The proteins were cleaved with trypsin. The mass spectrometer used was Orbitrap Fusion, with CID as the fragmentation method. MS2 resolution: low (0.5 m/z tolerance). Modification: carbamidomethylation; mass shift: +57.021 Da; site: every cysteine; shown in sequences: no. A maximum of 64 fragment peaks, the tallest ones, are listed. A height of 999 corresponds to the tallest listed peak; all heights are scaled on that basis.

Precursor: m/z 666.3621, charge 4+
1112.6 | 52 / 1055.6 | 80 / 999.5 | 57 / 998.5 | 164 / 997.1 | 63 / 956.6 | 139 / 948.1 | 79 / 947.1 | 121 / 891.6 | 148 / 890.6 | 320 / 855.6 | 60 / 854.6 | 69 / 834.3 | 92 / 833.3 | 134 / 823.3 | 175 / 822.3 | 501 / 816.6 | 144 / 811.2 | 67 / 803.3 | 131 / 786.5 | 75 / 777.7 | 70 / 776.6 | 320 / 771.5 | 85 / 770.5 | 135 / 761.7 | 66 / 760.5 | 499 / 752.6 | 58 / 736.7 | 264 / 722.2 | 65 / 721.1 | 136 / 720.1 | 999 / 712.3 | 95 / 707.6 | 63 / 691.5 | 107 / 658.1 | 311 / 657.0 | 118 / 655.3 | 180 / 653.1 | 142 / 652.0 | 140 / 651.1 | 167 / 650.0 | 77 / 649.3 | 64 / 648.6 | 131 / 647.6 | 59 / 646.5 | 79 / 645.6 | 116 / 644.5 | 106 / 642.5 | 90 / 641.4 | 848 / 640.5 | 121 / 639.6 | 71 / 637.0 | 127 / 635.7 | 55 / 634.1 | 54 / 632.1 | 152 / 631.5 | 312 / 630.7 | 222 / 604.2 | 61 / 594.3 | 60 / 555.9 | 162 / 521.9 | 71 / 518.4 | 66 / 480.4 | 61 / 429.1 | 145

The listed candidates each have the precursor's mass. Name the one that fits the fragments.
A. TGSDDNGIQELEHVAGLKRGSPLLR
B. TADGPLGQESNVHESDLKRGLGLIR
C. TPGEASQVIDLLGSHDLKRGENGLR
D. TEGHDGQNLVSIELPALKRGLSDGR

C, peptide TPGEASQVIDLLGSHDLKRGENGLR.

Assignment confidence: secure
Peak identities:
m/z 720.1: y(13)++
m/z 641.4: b(13)++
m/z 822.3: y(23)+++
m/z 760.5: y(21)+++
m/z 776.6: y(14)++
m/z 890.6: y(16)++
m/z 736.7: y(20)+++
m/z 998.5: b(10)
m/z 555.9: y(15)+++
m/z 770.5: b(8)
m/z 833.3: y(15)++
m/z 803.3: y(22)+++
m/z 947.1: y(17)++
m/z 691.5: y(12)++
m/z 771.5: b(8) isotope
m/z 521.9: y(9)++
m/z 999.5: b(10) isotope